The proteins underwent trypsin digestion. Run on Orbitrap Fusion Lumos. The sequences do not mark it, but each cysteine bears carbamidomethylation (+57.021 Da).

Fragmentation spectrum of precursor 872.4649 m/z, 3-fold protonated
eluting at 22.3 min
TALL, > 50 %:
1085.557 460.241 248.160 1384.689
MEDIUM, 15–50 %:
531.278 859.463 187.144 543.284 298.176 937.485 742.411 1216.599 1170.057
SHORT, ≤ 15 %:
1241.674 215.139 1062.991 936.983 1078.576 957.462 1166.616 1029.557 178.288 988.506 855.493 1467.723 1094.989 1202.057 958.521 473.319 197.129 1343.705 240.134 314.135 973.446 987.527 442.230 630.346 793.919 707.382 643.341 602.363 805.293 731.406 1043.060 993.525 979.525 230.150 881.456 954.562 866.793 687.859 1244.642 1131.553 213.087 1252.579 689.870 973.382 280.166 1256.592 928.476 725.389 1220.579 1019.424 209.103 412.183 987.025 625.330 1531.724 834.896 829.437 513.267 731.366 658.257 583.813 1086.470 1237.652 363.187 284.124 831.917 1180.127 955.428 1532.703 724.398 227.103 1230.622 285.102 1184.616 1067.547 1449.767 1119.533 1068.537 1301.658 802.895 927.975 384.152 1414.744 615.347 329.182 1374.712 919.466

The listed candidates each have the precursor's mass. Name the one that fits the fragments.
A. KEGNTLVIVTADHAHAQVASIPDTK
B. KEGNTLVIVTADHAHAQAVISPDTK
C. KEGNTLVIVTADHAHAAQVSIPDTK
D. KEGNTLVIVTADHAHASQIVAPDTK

Candidate D. How many b and y ions match? 25 for A, 24 for B, 24 for C and 29 for D.

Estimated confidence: 99%
Peak assignments: 248.160 = y2 | 363.187 = y3 | 460.241 = y4 | 531.278 = y5 | 630.346 = y6 | 958.521 = y9 | 1029.557 = y10 | 1166.616 = y11 | 583.813 = y11^2 | 1237.652 = y12 | 1374.712 = y13 | 687.859 = y13^2 | 937.485 = y18^2 | 987.025 = y19^2 | 643.341 = b6 | 742.411 = b7 | 855.493 = b8 | 954.562 = b9 | 1241.674 = b12 | 689.870 = b13^2 | 1449.767 = b14 | 725.389 = b14^2 | 793.919 = b15^2 | 829.437 = b16^2 | 936.983 = b18^2 | 993.525 = b19^2 | 1043.060 = b20^2 | 1078.576 = b21^2 | 1184.616 = b23^2 | 442.230 = y4-18 | 513.267 = y5-18 | 240.134 = b2-18 | 412.183 = b4-17 | 625.330 = b6-18 | 724.398 = b7-18 | 927.975 = b18-18^2 | 928.476 = b18-17^2 | 230.150 = a2 | 615.347 = a6 | 866.793 = p-17^3 | 284.124 = internal APD | 314.135 = internal PDT | 329.182 = internal NTL | 987.527 = y19^2 13C